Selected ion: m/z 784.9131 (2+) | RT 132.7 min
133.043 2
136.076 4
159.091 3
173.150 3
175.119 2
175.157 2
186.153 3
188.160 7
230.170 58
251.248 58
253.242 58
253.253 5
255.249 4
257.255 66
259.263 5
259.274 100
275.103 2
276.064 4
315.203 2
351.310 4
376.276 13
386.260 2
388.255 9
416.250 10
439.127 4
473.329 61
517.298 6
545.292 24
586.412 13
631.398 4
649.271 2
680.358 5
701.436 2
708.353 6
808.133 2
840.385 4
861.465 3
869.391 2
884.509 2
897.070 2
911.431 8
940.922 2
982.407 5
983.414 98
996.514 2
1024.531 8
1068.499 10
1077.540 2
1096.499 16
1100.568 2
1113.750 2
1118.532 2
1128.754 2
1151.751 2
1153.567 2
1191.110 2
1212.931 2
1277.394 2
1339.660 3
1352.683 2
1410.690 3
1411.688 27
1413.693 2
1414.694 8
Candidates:
#1 [TMT6plex]-WEYC[Carbamidomethyl]DIPK[TMT6plex], 99%
Chemical formula: C67[13C]8H111N13[15N]2O19S | Monoisotopic mass: 1567.8110 Da | Mass error: +0.4 ppm | Share of listed intensity explained: 46% | Cleavages seen: 7 of 7 | Neutral mass: 1567.812 Da | Residues the ladder does not order: none
Ions assigned:
983.414 → b5
473.329 → y2
230.170 → tag ion
545.292 → b2
1096.499 → b6
376.276 → y1
586.412 → y3
416.250 → b1
1068.499 → a6
388.255 → a1
1024.531 → y6
708.353 → b3
517.298 → a2
680.358 → a3
136.076 → immonium Y
439.127 → YC[Carbamidomethyl]D internal
861.465 → y5
159.091 → immonium W
1153.567 → y7
133.043 → immonium C(cam)
701.436 → y4

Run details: The sample is from Mytilus galloprovincialis. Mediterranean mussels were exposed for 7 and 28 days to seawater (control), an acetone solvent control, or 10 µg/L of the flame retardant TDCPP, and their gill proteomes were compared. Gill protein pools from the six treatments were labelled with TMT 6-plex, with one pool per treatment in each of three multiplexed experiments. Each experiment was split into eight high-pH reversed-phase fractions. The sample: run type: fraction series; material: gills; mixed conditions: control, solvent control (acetone) and TDCPP 10 µg/L at 7 and 28 days; extract: high pH reversed-phase peptide fraction; fraction: fraction 4. Peptides were produced with trypsin as the protease. Spectra from LTQ Orbitrap Elite.